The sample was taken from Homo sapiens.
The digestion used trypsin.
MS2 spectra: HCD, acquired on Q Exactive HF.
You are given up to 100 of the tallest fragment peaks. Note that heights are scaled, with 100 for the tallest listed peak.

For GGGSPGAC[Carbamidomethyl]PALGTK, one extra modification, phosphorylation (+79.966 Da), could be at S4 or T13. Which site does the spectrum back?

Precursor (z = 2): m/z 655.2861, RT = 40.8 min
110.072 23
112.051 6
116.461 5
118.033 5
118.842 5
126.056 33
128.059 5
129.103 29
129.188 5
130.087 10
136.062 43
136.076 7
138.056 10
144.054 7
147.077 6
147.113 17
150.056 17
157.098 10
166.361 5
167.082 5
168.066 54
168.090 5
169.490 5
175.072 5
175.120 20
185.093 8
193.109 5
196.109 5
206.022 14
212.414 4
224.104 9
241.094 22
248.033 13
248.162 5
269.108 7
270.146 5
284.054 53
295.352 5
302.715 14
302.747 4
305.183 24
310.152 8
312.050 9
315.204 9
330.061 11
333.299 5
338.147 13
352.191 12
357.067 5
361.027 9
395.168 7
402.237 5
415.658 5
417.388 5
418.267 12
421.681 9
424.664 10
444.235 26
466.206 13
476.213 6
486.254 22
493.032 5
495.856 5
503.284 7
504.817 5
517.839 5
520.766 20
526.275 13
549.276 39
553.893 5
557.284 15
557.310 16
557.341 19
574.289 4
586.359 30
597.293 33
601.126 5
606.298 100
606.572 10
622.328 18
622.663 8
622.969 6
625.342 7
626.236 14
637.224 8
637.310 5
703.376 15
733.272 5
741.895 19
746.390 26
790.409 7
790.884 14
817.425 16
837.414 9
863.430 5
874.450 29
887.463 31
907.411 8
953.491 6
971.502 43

The modification is placed on S4, which gives GGGS[Phospho]PGAC[Carbamidomethyl]PALGTK. Agreement with y6 at 586.359, y9 at 874.450 and y10 at 971.502 is found for S4 but not for T13.

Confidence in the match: 99%
Matched peaks: y1-H2O (129.10), y1-NH3 (130.09), y1 (147.11), b4-H3PO4 (241.09), y2 (248.16), y3 (305.18), b5-H3PO4 (338.15), b6-H3PO4 (395.17), y4 (418.27), b7-H3PO4 (466.21), y10^2 (486.25), y11-H3PO4^2 (520.77), y12-H3PO4^2 (549.28), y6 (586.36), p-H3PO4^2 (606.30), b8-H3PO4 (626.24), y7 (746.39), y8 (817.43), y9 (874.45), b11-H3PO4 (907.41), y10-H2O (953.49), y10 (971.50)